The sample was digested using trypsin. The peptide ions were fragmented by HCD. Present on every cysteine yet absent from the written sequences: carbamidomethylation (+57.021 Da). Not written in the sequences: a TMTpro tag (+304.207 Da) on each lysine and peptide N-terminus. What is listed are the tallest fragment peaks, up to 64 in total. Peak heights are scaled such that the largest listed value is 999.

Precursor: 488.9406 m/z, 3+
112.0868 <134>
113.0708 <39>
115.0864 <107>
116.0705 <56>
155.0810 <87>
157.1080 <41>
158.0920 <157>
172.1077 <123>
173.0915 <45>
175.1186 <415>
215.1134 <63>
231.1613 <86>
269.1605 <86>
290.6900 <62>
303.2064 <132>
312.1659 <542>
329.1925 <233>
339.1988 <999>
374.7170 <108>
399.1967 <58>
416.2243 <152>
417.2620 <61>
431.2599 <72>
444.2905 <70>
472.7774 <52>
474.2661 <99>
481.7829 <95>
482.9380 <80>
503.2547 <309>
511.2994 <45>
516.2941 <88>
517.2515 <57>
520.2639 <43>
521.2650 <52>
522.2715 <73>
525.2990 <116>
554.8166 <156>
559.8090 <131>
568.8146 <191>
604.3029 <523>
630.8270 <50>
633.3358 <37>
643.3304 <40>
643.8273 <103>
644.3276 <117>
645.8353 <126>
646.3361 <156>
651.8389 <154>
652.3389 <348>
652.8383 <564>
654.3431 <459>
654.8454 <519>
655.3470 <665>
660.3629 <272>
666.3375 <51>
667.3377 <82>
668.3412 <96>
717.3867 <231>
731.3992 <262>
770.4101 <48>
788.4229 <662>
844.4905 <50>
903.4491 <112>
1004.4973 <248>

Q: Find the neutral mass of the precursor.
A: Computed: 1463.800 Da. Method: (m/z − 1.00728) × 3.

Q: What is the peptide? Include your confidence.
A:
1. RTDALTSSPGR 0.99

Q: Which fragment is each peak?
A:
175.1186 → y1
329.1925 → y3
416.2243 → y4
503.2547 → y5
604.3029 → y6
717.3867 → y7
788.4229 → y8
903.4491 → y9
1004.4973 → y10
231.1613 → b1 2+
339.1988 → b3 2+
374.7170 → b4 2+
431.2599 → b5 2+
481.7829 → b6 2+
525.2990 → b7 2+
568.8146 → b8 2+
157.1080 → y1-H2O
158.0920 → y1-NH3
215.1134 → y2-NH3
312.1659 → y3-NH3
399.1967 → y4-NH3
770.4101 → y8-H2O
660.3629 → b3-NH3
731.3992 → b4-NH3
844.4905 → b5-NH3
472.7774 → b6-H2O 2+
516.2941 → b7-H2O 2+
559.8090 → b8-H2O 2+
482.9380 → p-H2O 3+
155.0810 → int PG
112.0868 → imm R-NH3

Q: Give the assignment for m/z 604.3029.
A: m/z 604.3029 is y6: the last 6 residues (TSSPGR), charge 1+.

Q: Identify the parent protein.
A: DNA replication licensing factor MCM2 (MCM2, P49736), residues 34 to 44.

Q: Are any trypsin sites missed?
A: After R1; 1 in total.